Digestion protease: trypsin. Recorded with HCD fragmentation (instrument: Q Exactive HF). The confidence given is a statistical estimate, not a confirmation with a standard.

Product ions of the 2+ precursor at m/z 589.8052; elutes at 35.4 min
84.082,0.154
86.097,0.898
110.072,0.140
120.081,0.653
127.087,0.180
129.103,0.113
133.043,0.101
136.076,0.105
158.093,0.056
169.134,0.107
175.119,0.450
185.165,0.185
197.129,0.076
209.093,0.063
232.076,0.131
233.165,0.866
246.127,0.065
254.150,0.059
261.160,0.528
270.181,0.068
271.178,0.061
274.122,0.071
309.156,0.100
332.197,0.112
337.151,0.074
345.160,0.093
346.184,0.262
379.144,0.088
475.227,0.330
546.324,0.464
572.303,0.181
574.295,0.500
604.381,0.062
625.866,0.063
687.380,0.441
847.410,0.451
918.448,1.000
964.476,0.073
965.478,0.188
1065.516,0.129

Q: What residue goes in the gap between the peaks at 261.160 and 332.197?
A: The gap comes to 71.037. The residue that fits is alanine (A), residue mass 71.037.

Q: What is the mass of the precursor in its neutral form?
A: With 1.00728 as the proton mass, (m/z − 1.00728) × 2 = 1177.596 Da.

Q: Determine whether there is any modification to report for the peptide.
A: Yes, list carbamidomethylation on C4.

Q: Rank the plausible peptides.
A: {"LFAC[+57.0215]LVEGNR": 0.99}

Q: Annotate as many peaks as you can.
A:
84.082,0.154 unknown
86.097,0.898 immonium L/I
110.072,0.140 unknown
120.081,0.653 immonium F
127.087,0.180 unknown
129.103,0.113 unknown
133.043,0.101 immonium C(cam)
136.076,0.105 unknown
158.093,0.056 y1-NH3+
169.134,0.107 unknown
175.119,0.450 y1+
185.165,0.185 unknown
197.129,0.076 unknown
209.093,0.063 unknown
232.076,0.131 AC[+57.0215] internal
233.165,0.866 a2+
246.127,0.065 C[+57.0215]L-CO internal
254.150,0.059 unknown
261.160,0.528 b2+
270.181,0.068 unknown
271.178,0.061 unknown
274.122,0.071 C[+57.0215]L internal
309.156,0.100 unknown
332.197,0.112 b3+
337.151,0.074 unknown
345.160,0.093 AC[+57.0215]L internal
346.184,0.262 y3+
379.144,0.088 FAC[+57.0215] internal
475.227,0.330 y4+
546.324,0.464 unknown
572.303,0.181 unknown
574.295,0.500 y5+
604.381,0.062 unknown
625.866,0.063 unknown
687.380,0.441 y6+
847.410,0.451 y7+
918.448,1.000 y8+
964.476,0.073 unknown
965.478,0.188 unknown
1065.516,0.129 y9+

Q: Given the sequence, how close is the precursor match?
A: Calculation gives m/z 589.8030, hence an error of +3.8 ppm.

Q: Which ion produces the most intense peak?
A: It is y8+ at m/z 918.448: the last 8 residues (ACLVEGNR), charge 1+.

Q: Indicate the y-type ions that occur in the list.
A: y1, y3, y4, y5, y6, y7, y8 and y9.

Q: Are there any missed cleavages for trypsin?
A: There are none.